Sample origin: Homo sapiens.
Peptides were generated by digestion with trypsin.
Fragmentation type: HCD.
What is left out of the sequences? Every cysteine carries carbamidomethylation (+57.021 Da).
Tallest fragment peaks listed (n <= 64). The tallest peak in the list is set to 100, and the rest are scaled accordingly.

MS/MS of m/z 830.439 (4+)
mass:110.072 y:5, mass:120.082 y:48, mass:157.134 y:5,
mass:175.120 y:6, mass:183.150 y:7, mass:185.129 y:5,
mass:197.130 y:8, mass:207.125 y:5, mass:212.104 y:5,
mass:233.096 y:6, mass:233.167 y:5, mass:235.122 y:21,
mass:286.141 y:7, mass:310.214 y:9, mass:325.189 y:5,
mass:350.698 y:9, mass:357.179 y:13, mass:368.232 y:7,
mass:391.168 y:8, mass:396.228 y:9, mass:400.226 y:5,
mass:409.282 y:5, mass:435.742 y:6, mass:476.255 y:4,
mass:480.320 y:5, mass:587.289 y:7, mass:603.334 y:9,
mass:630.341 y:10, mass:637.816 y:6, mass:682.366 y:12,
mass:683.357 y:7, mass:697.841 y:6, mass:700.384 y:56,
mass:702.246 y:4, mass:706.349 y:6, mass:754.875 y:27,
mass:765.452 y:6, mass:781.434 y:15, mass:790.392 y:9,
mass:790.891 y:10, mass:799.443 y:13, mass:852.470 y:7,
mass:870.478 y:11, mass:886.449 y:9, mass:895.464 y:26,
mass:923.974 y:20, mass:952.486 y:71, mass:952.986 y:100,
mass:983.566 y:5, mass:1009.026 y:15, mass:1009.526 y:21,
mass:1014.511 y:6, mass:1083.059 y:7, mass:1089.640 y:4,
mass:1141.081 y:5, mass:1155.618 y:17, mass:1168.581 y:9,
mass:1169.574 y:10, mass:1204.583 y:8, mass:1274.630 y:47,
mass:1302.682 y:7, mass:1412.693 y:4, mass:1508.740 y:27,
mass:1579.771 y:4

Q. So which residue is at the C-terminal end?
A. Arginine, written R.

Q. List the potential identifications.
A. MTGTPVLVALGDFLGGPLAPHPYQGEPPSMLR
Posterior probability: 99%

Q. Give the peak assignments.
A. Imm-H 110.072; Imm-F 120.082; internal AL-CO 157.134; y1 175.120; internal AL 185.129; internal PV 197.130; internal PH-CO 207.125; internal GGP 212.104; b2 233.096; internal PH 235.122; internal LGD 286.141; internal PVL 310.214; internal LGGP 325.189; y6^2+ 350.698; internal TGTP 357.179; b4 391.168; internal PVLV 409.282; internal PVLVA 480.320; b6 587.289; y5 603.334; y11^2+ 637.816; b7-H2O 682.366; y6-NH3 683.357; y12-NH3^2+ 697.841; y12^2+ 706.349; y13^2+ 754.875; b8-H2O 781.434; y14^2+ 790.392; y14^2+ isotope 790.891; b8 799.443; b9-H2O 852.470; b9 870.478; y8 886.449; y16^2+ 895.464; y17^2+ 923.974; y18^2+ 952.486; y18^2+ isotope 952.986; b10 983.566; y19^2+ 1009.026; y19^2+ isotope 1009.526; y9 1014.511; b12 1155.618; y22^2+ 1168.581; y11 1274.630; b13 1302.682; y13 1508.740; y14 1579.771

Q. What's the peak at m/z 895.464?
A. You are looking at y16^2+ at m/z 895.464, which corresponds to the last 16 residues (PLAPHPYQGEPPSMLR), charge 2+.